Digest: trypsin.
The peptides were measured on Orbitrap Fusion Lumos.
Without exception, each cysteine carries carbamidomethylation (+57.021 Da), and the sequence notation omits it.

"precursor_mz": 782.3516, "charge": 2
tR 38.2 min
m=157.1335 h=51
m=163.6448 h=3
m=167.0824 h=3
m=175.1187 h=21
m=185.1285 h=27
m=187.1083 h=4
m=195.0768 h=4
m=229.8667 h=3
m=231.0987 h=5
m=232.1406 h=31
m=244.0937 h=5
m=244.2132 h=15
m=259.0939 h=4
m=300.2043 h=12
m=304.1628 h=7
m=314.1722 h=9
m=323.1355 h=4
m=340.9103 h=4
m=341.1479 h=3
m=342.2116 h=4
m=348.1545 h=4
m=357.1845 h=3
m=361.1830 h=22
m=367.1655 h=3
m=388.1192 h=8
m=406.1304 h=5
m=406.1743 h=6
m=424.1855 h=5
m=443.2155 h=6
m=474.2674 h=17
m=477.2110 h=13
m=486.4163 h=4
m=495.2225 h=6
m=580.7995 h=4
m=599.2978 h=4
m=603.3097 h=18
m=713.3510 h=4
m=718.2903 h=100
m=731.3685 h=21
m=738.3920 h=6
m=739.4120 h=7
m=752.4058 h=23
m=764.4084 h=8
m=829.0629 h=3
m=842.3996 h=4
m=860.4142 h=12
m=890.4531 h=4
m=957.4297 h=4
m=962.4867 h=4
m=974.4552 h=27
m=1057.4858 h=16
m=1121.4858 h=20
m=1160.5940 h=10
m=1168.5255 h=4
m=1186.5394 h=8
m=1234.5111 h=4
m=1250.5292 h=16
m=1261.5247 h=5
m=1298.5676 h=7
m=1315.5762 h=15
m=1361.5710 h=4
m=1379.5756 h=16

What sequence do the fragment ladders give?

Precursor (2+) at m/z 782.3516: neutral mass 1562.689 Da.

Starting from water plus a proton (19.018), the y series reads from the C-terminus:
y1 175.1187: +156.1009 = R
y2 232.1406: +57.0219 = G
y3 361.1830: +129.0424 = E
y4 474.2674: +113.0844 = L/I
y5 603.3097: +129.0423 = E
y6 731.3685: +128.0588 = Q
y7 860.4142: +129.0457 = E
y8 974.4552: +114.0410 = N
y9 1121.4858: +147.0306 = M(+15.99)
y10 1250.5292: +129.0434 = E
y11 1379.5756: +129.0464 = E
MH+ minus the last y ion: 184.12 = a gap (could be A + L/I, in either order)

The b ions, taken from the N-terminus, build up from a proton (1.007):
b2 185.1285: +184.1212 = a gap (could be A + L/I, in either order)
b3 314.1722: +129.0437 = E
b4 443.2155: +129.0433 = E

Partial sequence: {184.1212}EEM[Oxidation]NEQELEGR. L is written for L/I.

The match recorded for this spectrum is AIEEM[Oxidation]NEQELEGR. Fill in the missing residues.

The gap of 184.1212 is AI, calculated 184.121.
Peptide mass: 1562.688 Da (calculated).

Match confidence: 99%
Fragment matches:
157.13 a2
175.12 y1
185.13 b2
231.10 internal EE-CO
232.14 y2
244.09 internal NE
259.09 internal EE
314.17 b3
357.18 y6-H2O(2+)
361.18 y3
388.12 internal EEM[Oxidation]-H2O
406.13 internal EEM[Oxidation]
443.22 b4
474.27 y4
603.31 y5
713.35 y6-H2O
731.37 y6
842.40 y7-H2O
860.41 y7
957.43 y8-NH3
974.46 y8
1057.49 y9-CH4SO
1121.49 y9
1186.54 y10-CH4SO
1250.53 y10
1315.58 y11-CH4SO
1361.57 y11-H2O
1379.58 y11